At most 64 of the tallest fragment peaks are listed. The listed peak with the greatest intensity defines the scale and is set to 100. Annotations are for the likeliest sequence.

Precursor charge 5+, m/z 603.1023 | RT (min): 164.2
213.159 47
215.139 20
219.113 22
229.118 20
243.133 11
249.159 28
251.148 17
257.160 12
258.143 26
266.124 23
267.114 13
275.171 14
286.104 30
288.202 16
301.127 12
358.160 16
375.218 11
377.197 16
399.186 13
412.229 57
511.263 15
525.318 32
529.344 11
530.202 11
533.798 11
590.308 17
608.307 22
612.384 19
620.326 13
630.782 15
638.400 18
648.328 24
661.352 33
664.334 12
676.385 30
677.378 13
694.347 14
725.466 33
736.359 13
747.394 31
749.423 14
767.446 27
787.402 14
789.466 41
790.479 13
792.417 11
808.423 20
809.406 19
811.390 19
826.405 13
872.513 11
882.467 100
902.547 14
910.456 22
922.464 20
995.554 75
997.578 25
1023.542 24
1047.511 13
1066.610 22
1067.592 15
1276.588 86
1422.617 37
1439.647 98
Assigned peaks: 275.171 [y2 +QK]; 412.229 [y3 +H]; 525.318 [y4 +L]; 638.400 [y5 +L]; 767.446 [y6 +E]; 882.467 [y7 +D]; 995.554 [y8 +L]; 533.798 [y9++ +A]; 213.159 [b2 +VL]; 1023.542 [b8]; 826.405 [b13++]; 257.160 [y2-H2O]; 258.143 [y2-NH3]; 749.423 [y6-H2O]; 375.218 [y6-H2O++]; 590.308 [y10-H2O++]; 358.160 [LDE internal]; 511.263 [YPLH internal]; 530.202 [WNND internal]; 648.328 [PLHYH internal]; 747.394 [PLHYHV internal]
First choice: VLYPLHYHVWNNDYMALDELLHQK
ID confidence: fairly confident
Modifications: none
Elemental formula: C141H203N35O37S
Precursor neutral mass: 3010.475 Da
Order not shown by the fragments: V1-L2, Y3-H8, V9-D13, Y14-M15, Q23-K24

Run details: Sample origin: Schistosoma mansoni. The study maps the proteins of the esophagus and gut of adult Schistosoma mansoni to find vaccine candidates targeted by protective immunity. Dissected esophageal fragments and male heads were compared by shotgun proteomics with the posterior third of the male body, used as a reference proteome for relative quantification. Recorded for this sample: material: male head; time: adult, 45 days after mouse infection; sex: male. Protein digestion was performed with trypsin.